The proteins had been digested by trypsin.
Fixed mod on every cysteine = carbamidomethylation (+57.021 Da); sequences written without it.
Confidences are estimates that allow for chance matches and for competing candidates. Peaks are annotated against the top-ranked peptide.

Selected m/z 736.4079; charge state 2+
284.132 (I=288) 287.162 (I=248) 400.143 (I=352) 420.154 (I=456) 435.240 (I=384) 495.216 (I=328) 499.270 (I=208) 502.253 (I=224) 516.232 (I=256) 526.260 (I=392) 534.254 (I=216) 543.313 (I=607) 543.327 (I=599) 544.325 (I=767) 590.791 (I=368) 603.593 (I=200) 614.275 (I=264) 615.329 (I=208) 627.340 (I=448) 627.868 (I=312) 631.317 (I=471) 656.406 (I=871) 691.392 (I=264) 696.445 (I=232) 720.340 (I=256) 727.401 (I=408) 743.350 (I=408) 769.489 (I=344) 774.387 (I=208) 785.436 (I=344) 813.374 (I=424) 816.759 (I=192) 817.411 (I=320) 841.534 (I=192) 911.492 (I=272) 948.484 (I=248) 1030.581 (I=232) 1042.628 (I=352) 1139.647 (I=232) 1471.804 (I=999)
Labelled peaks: 543.33 y4, 656.41 y5, 769.49 y6, 1042.63 y9, 1139.65 y10-18, 614.28 b7-18, 911.49 b10-18, 727.40 precursor-18(2+)
Call: SGGLDTTALIPWLK [more likely than not, 65%] / SGGLDTTAIIPWLK [less likely, 20%]
The sequence fits with Ile and with Leu.
Measured neutral mass: 1470.801 Da